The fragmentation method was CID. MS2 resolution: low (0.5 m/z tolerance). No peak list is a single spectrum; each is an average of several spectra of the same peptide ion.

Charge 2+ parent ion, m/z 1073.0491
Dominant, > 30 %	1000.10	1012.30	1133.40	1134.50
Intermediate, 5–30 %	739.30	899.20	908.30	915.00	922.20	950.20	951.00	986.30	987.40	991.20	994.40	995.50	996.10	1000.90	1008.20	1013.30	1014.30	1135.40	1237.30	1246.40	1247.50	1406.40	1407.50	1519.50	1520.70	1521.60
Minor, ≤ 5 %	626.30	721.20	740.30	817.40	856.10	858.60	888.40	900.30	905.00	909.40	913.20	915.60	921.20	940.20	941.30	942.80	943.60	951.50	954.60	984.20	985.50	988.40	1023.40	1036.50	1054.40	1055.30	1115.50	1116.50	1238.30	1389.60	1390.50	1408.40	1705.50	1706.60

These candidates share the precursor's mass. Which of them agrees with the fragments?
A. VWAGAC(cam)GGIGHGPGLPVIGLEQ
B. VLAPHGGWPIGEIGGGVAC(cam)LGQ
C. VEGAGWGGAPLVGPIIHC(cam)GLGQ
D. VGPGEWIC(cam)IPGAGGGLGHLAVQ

D. b and y ions that find a matching peak: 3 for A, 5 for B, 5 for C and 20 for D.

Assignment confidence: 0.99
Peak identities: 1133.40 y13, 1000.10 b21++, 1012.30 b9, 1134.50 y13 M+1, 1013.30 b9 M+1, 1406.40 y15, 994.40 b9-H2O, 1407.50 y15 M+1, 1246.40 y14, 950.20 b20++, 739.30 b7, 908.30 y10, 1519.50 y16, 1237.30 b12, 899.20 b8, 1520.70 y16 M+1, 1247.50 y14 M+1, 984.20 a9, 740.30 b7 M+1, 1238.30 b12 M+1, 1036.50 y12, 900.30 b8 M+1, 721.20 b7-H2O, 1023.40 y21++, 1389.60 y15-NH3, 1116.50 y13-NH3, 909.40 y10 M+1, 626.30 b6